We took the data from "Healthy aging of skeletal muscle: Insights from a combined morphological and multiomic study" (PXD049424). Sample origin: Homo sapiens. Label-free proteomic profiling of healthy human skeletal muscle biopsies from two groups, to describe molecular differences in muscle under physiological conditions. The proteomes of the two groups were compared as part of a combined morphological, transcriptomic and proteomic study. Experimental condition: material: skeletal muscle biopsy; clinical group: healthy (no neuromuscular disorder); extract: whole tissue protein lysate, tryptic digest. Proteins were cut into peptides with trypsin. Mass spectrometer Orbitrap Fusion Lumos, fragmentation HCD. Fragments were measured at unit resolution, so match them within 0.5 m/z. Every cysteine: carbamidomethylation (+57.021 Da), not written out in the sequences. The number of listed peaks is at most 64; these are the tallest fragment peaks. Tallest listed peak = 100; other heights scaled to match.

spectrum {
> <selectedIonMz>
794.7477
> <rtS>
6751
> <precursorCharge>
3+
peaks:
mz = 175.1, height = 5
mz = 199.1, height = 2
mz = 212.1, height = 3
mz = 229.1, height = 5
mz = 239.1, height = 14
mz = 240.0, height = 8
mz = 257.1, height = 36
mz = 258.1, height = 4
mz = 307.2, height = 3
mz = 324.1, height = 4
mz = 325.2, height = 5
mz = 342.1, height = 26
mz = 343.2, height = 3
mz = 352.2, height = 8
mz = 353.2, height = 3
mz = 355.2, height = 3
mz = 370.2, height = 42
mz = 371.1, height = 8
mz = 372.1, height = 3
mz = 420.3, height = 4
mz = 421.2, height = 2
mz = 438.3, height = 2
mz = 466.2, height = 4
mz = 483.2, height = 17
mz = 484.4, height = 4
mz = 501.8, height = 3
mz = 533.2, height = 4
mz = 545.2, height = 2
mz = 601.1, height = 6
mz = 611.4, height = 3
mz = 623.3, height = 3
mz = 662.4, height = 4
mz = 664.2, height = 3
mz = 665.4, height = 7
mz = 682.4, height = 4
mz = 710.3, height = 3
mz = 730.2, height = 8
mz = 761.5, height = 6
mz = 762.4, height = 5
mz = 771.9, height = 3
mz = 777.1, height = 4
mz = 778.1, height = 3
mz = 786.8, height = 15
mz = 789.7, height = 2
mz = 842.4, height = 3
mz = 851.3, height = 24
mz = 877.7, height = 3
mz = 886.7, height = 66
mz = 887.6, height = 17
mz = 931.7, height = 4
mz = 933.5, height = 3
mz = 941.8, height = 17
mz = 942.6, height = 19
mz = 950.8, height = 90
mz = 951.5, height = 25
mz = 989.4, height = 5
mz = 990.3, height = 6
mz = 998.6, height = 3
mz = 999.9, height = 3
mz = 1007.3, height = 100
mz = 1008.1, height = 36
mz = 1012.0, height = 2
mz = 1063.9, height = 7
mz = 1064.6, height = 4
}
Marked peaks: y1 at 175.1 | y4 at 533.2 | y5 at 662.4 | y6 at 761.5 | y13++ at 786.8 | y14++ at 851.3 | y15++ at 886.7 | y16++ at 950.8 | y17++ at 1007.3 | b2 at 257.1 | b3 at 370.2 | b4 at 483.2 | b5 at 611.4 | b6 at 682.4 | b2-H2O at 239.1 | b3-H2O at 352.2 | a2 at 229.1 | a3 at 342.1 | y16-H2O++ or y16-NH3++ at 941.8 | b3 iso1 at 371.1 | b4 iso1 at 484.4
Potential peptides:
  [Formyl]-NNLLQAELEELRAVVEQTER: 85%
PTMs: formylation on the N-terminus | Formula: C100H168N30O37 | Calculated mass: 2381.2187 Da | Error: +1.1 ppm | Bonds covered: 10 of 19 | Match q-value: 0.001 | Neutral mass: 2381.221 Da | Residues the ladder does not order: N1-N2, L8-V14, Q17-E19